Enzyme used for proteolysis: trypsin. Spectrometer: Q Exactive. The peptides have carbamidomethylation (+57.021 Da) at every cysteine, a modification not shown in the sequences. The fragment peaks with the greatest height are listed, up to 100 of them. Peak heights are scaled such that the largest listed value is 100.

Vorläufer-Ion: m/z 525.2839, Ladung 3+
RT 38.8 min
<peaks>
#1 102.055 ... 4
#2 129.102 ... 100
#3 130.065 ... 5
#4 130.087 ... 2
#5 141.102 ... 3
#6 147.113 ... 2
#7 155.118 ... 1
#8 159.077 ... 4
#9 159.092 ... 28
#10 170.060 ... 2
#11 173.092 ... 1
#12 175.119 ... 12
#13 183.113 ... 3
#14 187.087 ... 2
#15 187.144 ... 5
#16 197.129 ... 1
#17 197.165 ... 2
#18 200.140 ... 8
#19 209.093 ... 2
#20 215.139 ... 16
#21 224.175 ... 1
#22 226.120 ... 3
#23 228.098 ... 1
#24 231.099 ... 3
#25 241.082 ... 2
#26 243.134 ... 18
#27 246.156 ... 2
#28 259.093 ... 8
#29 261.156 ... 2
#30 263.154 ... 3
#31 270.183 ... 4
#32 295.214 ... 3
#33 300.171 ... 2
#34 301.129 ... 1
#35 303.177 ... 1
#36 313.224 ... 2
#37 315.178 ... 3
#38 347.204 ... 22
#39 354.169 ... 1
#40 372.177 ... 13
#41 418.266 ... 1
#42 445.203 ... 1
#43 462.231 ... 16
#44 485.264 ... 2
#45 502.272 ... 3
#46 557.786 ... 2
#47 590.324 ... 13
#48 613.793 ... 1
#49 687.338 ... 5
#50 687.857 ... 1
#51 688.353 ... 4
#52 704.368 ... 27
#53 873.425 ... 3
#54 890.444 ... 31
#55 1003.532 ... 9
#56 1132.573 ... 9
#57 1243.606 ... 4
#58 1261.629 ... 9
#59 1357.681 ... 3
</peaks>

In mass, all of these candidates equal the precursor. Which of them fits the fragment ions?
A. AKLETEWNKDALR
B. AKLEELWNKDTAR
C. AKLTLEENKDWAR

B, sequence AKLEELWNKDTAR.

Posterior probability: 99%
Peak identities:
* 102.055 = imm E
* 159.092 = imm W
* 173.092 = internal-TA
* 175.119 = y1
* 183.113 = b2-17
* 200.140 = b2
* 215.139 = internal-LE-28
* 231.099 = internal-EE-28
* 241.082 = internal-EE-18
* 243.134 = internal-LE
* 246.156 = y2
* 259.093 = internal-EE
* 295.214 = b3-18
* 300.171 = internal-LW
* 301.129 = internal-WN
* 313.224 = b3
* 347.204 = y3
* 354.169 = internal-LEE-18
* 372.177 = internal-LEE
* 445.203 = y4-17
* 462.231 = y4
* 485.264 = internal-LEEL
* 502.272 = y8^2
* 557.786 = y9-18^2
* 590.324 = y5
* 687.338 = y6-17
* 687.857 = y11^2
* 704.368 = y6
* 873.425 = y7-17
* 890.444 = y7
* 1003.532 = y8
* 1132.573 = y9
* 1243.606 = y10-18
* 1261.629 = y10
* 1357.681 = y11-17